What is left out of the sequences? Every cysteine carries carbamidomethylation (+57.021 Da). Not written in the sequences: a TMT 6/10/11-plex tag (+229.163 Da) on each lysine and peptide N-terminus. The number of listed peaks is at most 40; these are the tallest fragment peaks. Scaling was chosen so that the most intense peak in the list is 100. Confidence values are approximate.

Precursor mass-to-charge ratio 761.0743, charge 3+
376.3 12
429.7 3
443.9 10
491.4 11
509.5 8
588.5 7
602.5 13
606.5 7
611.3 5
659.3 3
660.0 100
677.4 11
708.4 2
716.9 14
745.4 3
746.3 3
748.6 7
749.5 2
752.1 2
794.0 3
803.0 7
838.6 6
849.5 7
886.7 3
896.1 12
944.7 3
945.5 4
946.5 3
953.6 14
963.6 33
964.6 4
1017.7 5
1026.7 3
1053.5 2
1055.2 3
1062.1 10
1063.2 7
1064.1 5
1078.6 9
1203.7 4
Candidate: KLGEMWN[+0.9840]NTAADDK
Estimated probability: 70%
Alternatives: KLGEMWNN[+0.9840]TAADDK (confidence 30%)
Neutral mass: 2280.201 Da
Fragment matches under the best match: y(1) +K at 376.3, y(2) +D at 491.4, y(3) +D at 606.5, y(4) +A at 677.4, y(5) +A at 748.6, y(6) +T at 849.5, y(7) +N at 963.6, y(8) +N[+0.9840] at 1078.6, b(4) at 886.7, b(4)^2+ at 443.9, b(5) +M at 1017.7, b(5)^2+ at 509.5, b(6) +W at 1203.7, b(6)^2+ at 602.5, b(7)^2+ +N[+0.9840] at 660.0, b(8)^2+ +N at 716.9, b(10)^2+ +TA at 803.0, b(11)^2+ +A at 838.6, b(12)^2+ +D at 896.1, b(13)^2+ +D at 953.6, y(3)-H2O at 588.5, b(10)-H2O^2+ at 794.0, y(5) isotope at 749.5, y(7) isotope at 964.6

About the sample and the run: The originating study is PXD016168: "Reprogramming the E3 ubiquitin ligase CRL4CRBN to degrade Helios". The biological source of the sample is Homo sapiens. Recorded for this sample: run type: fraction series; strain: Jurkat; material: cells; health: T-cell acute lymphoblastic leukemia cell line; time: 4 hours; tmt channels: vehicle (DMSO) x3, ALV1 1 µM, ALV2 1 µM; fraction: 22. Proteins were subjected to digestion with trypsin. Mass spectrometer Orbitrap Fusion Lumos, fragmentation CID. MS2 resolution: low (0.5 m/z tolerance).